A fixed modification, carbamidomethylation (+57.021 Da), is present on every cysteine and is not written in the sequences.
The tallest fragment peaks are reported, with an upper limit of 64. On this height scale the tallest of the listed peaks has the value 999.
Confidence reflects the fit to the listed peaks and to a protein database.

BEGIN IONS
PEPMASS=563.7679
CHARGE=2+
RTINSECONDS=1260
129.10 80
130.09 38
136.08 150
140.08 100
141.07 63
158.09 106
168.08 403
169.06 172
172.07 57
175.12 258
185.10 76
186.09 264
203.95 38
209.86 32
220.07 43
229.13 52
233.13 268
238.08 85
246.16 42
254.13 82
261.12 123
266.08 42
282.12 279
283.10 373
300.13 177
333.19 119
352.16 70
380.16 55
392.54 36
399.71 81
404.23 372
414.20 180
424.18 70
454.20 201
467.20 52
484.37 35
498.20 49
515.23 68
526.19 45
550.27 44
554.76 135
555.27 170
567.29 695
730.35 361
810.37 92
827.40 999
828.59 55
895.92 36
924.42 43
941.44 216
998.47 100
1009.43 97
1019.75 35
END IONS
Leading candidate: QGNPYYASAR
Certainty: 99%
Modifications: none; Precursor error: +0.8 ppm; Backbone bonds with an ion: 9 of 9; From protein: Propionyl CoA carboxylase beta subunit (lpg1827, Q5ZUH1); Protein positions: 488-497; Precursor neutral mass: 1125.521 Da; Residues the ladder does not order: none
Matched peaks: y1 at 175.12, y2 at 246.16, y3 at 333.19, y4 at 404.23, y5 at 567.29, y6 at 730.35, y7 at 827.40, y7++ at 414.20, y8 at 941.44, y9 at 998.47, b2 at 186.09, b3 at 300.13, y2-NH3 at 229.13, y5-NH3 at 550.27, y7-NH3 at 810.37, y8-NH3 at 924.42, b2-H2O at 168.08, b2-NH3 at 169.06, b3-H2O at 282.12, b3-NH3 at 283.10, b4-NH3 at 380.16, a2 at 158.09, parent-H2O++ at 554.76, int GN at 172.07, int PY-CO at 233.13, int PY at 261.12, int PYY at 424.18, imm Y at 136.08, parent-H2O++ M+1 at 555.27

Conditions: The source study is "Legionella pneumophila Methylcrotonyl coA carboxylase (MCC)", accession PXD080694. Organisms in this study: Legionella pneumophila subsp. pneumophila and Legionella pneumophila subsp. pneumophila str. Philadelphia 1. Endogenous methylcrotonyl-CoA carboxylase from Legionella pneumophila was purified by affinity chromatography and resolved by SDS-PAGE. Excised gel bands were analysed by mass spectrometry to confirm the protein components identified in the cryo-EM structure. Digest: trypsin. The instrument used was Orbitrap Exploris 240.